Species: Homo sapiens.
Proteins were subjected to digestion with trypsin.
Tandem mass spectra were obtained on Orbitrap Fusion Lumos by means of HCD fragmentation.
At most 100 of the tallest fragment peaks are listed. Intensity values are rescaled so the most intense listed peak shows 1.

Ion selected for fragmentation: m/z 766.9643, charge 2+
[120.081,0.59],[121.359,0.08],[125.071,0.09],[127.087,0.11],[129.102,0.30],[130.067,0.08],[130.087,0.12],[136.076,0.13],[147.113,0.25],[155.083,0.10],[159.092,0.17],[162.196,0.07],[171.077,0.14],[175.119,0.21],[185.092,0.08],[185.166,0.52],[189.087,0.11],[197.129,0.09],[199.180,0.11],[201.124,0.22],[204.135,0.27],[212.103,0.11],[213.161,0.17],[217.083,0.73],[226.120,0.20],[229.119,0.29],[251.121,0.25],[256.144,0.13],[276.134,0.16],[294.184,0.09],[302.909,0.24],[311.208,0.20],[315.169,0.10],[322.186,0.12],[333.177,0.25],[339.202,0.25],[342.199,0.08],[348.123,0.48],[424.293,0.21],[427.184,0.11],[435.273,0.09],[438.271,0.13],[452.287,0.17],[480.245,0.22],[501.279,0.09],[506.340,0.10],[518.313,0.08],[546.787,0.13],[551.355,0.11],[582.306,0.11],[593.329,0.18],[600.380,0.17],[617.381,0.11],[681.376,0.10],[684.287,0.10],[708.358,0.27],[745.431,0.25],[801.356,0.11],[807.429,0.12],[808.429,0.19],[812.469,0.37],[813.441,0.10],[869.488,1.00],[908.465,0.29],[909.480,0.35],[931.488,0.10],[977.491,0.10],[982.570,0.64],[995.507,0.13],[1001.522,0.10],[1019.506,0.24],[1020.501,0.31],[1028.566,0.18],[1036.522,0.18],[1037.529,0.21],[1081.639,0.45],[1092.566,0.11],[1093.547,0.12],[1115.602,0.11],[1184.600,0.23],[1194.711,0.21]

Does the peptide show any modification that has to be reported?
No, none.

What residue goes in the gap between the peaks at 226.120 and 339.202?
A residue mass of 113.084, that of leucine or isoleucine (L/I), matches the observed gap of 113.082.

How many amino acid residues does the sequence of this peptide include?
Residue count: 15.

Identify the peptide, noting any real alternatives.
GPALLVLGPDAIQLR
Posterior probability: 99%

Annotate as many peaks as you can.
127.087 a2, 155.083 b2, 175.119 y1, 226.120 b3, 311.208 a4, 339.202 b4, 424.293 a5, 452.287 b5, 551.355 b6, 600.380 y5, 812.469 y7, 869.488 y8, 982.570 y9, 1081.639 y10, 1194.711 y11
Apparently also in the isolation window: TDMFQTVDLFEGK/2 at m/z 765.87, with 147.113 y1, 204.135 y2, 217.083 b2, 333.177 y3, 348.123 b3, 480.245 y4, 593.329 y5, 708.358 y6, 807.429 y7